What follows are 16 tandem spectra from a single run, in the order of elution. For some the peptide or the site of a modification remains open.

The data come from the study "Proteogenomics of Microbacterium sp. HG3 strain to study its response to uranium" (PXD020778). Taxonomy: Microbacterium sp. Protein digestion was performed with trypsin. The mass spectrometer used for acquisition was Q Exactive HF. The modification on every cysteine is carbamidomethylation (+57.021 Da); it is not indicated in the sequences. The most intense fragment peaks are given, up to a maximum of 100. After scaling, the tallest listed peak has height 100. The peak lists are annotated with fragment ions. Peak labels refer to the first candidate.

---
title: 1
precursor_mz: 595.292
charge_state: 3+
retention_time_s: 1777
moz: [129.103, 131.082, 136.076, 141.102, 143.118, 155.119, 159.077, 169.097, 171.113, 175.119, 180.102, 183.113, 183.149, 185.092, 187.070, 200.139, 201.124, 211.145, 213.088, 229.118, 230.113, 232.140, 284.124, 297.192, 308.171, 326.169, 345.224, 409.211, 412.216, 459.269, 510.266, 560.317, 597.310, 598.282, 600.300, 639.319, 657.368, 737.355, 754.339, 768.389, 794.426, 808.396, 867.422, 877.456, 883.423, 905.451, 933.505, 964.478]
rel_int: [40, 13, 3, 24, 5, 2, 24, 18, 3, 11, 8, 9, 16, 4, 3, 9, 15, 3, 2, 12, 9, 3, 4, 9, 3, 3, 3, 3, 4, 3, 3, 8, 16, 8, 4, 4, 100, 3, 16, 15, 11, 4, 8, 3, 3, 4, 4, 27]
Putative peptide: no peptide assigned

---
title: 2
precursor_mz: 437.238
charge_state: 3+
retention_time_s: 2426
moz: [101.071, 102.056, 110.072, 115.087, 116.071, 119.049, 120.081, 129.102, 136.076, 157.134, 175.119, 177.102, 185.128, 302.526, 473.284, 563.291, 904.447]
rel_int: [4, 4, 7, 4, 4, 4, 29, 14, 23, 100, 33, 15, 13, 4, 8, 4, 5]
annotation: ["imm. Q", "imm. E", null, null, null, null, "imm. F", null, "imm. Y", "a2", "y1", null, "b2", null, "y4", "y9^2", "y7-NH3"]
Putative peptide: ALGFRYEGLQR (70%)

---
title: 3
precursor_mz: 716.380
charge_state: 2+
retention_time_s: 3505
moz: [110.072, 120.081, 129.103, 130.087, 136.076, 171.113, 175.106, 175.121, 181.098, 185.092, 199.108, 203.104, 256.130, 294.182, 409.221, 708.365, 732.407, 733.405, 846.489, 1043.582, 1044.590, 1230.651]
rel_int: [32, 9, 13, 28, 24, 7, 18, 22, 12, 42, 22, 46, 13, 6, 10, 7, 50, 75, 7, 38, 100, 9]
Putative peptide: none found

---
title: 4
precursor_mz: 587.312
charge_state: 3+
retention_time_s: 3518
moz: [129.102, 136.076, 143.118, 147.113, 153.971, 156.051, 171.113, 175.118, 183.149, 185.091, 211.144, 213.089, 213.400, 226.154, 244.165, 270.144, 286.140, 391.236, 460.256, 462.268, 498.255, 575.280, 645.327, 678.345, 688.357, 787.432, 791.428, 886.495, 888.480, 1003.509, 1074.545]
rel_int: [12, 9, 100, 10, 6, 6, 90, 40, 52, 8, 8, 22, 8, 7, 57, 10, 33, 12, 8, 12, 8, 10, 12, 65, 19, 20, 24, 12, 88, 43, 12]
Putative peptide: unknown

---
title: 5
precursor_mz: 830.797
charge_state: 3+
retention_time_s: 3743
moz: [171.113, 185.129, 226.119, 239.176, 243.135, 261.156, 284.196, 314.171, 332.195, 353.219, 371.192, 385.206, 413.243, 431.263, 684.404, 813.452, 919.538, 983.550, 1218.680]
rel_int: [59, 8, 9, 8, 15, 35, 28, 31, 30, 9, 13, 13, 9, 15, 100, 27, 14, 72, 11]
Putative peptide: not identified

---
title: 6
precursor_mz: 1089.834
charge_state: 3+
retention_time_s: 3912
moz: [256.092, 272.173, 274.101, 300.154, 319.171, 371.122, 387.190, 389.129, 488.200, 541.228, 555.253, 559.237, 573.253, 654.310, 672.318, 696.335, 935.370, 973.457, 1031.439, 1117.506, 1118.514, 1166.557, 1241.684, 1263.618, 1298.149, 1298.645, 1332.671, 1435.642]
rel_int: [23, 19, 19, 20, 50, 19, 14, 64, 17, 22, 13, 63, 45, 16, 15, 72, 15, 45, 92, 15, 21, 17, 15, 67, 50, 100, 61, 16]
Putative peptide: unassigned

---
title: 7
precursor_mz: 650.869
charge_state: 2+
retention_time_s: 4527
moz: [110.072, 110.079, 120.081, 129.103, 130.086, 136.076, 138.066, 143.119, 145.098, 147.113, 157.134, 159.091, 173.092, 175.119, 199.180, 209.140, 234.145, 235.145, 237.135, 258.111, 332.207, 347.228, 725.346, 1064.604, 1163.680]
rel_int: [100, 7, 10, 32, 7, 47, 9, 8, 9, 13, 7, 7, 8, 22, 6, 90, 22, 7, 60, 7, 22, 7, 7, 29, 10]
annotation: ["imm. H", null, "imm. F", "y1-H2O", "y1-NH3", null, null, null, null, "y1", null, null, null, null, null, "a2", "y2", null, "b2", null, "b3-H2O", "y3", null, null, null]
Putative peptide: HVLIIFDDLSK at M+1 (80%)

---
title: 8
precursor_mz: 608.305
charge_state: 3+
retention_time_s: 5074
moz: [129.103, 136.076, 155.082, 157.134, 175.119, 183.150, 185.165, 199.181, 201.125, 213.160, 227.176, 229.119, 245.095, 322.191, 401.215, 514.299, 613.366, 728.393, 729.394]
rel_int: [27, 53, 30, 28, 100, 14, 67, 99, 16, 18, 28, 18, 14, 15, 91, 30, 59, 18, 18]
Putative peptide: no peptide assigned

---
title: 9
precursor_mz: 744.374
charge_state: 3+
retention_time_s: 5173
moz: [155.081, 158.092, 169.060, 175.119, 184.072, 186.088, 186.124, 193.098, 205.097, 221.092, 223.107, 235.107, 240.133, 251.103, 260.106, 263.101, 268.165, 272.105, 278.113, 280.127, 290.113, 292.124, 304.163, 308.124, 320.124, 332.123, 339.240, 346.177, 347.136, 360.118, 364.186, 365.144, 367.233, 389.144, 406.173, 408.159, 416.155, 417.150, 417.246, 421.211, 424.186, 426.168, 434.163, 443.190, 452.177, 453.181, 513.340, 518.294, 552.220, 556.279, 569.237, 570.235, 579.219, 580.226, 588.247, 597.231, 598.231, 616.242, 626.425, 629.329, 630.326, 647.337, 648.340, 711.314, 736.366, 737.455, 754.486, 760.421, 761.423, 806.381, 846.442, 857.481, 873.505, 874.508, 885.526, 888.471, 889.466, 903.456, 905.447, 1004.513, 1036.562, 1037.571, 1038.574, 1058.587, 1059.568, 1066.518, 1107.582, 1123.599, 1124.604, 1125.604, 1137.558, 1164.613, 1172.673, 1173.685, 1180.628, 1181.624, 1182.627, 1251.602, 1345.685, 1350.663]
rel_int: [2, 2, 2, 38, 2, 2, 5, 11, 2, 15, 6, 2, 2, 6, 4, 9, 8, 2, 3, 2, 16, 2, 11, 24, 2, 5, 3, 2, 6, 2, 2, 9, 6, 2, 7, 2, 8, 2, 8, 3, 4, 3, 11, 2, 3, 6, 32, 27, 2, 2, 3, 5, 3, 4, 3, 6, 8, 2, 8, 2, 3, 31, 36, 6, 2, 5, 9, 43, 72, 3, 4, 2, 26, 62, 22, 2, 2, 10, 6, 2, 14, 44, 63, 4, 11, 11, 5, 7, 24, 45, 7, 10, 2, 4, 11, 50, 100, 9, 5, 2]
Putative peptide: unknown
Several fragments fit a peptide of similar m/z: SGYGSYLLETLER (2+), giving y1 175.12, y2 304.16, b3 308.12, b4 365.14, y3 417.25, b5 452.18, y4 518.29, y5 647.34, y6 760.42, y7 873.51, y8 1036.56, y9 1123.60, y10 1180.63

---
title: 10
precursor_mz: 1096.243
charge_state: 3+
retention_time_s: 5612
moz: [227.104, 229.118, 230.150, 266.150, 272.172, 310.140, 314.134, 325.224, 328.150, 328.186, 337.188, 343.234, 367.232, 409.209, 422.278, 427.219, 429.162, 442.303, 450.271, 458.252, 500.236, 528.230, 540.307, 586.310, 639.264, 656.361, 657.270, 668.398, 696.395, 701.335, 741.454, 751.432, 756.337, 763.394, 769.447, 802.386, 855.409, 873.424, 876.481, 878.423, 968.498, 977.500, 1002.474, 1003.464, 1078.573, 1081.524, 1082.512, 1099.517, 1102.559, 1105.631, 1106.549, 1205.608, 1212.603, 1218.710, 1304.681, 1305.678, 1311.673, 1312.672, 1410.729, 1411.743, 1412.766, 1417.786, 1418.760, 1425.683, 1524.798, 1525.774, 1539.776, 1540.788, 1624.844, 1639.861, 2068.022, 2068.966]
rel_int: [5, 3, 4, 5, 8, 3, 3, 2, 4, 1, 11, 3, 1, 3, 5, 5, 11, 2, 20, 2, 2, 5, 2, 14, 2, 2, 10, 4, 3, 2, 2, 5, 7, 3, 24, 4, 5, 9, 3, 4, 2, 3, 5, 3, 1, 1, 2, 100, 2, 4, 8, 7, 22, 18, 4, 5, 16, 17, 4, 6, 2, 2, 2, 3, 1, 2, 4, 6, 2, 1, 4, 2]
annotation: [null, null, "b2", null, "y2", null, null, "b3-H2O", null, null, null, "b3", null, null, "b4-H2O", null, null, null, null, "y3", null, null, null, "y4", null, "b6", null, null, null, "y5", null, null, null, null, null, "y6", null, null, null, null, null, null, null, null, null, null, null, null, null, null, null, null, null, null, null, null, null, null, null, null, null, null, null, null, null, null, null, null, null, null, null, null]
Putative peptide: TKLPDTVPPAAIPTDDVEVVLPESTDQWPR (85%)

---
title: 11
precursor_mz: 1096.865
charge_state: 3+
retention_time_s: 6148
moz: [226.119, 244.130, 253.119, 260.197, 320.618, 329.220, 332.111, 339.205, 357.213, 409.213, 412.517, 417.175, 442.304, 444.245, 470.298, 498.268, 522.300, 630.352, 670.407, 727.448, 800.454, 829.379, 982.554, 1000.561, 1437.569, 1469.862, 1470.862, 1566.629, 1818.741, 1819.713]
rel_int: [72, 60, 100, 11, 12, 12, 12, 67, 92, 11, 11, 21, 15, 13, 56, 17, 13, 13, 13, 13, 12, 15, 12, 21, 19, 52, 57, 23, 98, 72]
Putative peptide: none found

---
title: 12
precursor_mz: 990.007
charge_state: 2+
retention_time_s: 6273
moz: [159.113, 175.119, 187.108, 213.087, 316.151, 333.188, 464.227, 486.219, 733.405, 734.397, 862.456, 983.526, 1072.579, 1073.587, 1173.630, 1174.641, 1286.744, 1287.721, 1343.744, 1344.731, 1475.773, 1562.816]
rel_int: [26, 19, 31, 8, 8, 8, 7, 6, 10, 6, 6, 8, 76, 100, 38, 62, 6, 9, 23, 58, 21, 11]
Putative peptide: no peptide assigned
Several fragments fit a peptide of similar m/z: SVETSMGLTPLEGLVMGTR (2+), giving y1 175.12, b2 187.11, b3 316.15, y3 333.19, y4 464.23, y7 733.41, y10 1072.58, y11 1173.63, y13 1343.74

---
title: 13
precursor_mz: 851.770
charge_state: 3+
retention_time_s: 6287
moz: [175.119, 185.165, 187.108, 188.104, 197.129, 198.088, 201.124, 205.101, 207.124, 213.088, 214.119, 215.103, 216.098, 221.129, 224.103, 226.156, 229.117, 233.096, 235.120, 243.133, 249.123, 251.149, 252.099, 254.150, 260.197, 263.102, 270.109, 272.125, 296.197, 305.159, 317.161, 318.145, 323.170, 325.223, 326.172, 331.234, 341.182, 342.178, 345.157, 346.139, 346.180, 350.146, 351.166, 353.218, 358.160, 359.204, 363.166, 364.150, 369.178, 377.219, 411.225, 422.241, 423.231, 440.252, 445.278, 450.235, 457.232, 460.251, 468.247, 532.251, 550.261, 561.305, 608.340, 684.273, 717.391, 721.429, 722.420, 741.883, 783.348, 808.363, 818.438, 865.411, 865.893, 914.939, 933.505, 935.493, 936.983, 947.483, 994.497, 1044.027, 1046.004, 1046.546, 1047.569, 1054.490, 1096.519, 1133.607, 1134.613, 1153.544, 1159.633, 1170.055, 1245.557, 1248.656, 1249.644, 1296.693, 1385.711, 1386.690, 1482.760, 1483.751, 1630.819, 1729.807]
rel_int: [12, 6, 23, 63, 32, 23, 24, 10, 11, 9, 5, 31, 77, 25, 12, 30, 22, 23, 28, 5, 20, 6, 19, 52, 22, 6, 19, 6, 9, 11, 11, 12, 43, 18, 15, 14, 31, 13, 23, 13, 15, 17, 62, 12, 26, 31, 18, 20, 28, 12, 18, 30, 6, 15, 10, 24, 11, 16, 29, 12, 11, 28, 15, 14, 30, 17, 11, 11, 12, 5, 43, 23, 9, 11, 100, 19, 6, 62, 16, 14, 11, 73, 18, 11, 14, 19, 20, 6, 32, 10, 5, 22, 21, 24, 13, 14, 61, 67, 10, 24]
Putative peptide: no peptide assigned
Several fragments fit a peptide of similar m/z: NTFTDFVSCGEHLVETGVTTPSR (3+), giving y1 175.12, b2 216.10, y3 359.20, b3 363.17, y4 460.25, y7 717.39, y8 818.44, y9 947.48, y10 1046.55, y11 1159.63, y12 1296.69, y14 1482.76, y16 1729.81

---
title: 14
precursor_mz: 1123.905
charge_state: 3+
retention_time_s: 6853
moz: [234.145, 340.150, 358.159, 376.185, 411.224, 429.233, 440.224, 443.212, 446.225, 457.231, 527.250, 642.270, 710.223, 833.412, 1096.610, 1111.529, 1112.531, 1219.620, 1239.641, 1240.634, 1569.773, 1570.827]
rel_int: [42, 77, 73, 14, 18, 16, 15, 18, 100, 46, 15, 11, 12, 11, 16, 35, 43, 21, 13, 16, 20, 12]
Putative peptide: unassigned

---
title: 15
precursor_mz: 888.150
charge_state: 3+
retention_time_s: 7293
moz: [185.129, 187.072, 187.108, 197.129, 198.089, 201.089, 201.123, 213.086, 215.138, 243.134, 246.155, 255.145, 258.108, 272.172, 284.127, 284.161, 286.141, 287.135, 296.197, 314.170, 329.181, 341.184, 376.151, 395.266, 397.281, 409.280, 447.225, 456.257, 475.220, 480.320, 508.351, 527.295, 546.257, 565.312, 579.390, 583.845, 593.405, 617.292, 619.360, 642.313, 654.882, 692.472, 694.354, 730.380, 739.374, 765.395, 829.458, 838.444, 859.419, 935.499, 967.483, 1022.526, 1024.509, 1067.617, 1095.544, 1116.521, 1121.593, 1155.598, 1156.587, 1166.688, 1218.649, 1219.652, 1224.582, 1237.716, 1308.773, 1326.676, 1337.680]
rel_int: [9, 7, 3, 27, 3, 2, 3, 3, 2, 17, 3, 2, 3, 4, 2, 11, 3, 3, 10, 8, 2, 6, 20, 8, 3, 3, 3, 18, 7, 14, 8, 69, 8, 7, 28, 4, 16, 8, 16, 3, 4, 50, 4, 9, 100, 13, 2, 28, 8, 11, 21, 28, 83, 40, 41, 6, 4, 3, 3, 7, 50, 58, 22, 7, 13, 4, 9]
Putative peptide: not identified
Several fragments fit a peptide of similar m/z: GTGAWTVQTALSLGVPVSGIAEATFAR (3+), giving y2 246.16, b4 287.14, y5 565.31, y6 694.35, y9 935.50, y10 1022.53, y11 1121.59, y12 1218.65

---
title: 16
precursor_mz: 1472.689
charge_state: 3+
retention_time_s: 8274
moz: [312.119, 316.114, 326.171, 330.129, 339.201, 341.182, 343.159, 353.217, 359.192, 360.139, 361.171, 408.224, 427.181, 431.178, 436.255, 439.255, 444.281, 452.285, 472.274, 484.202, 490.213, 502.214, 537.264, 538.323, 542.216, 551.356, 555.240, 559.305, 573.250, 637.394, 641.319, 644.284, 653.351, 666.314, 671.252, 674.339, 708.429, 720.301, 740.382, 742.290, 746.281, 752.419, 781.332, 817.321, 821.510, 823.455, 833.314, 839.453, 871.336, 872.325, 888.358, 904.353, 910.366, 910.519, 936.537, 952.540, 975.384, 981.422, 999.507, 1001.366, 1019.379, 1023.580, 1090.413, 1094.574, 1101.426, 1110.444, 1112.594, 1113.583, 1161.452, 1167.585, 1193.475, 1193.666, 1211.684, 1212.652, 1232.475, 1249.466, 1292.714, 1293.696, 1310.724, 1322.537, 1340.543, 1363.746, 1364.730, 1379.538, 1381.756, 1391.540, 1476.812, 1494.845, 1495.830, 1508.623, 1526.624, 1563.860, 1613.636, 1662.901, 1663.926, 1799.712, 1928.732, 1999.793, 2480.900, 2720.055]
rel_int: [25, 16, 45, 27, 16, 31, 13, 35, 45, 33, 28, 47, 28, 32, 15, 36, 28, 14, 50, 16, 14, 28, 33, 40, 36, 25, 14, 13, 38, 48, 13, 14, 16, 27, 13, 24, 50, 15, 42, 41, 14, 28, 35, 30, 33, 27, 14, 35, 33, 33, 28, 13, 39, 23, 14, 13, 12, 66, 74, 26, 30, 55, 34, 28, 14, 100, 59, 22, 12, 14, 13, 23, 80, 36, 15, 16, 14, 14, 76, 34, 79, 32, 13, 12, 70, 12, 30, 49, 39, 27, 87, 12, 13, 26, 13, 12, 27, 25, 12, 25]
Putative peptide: no reliable match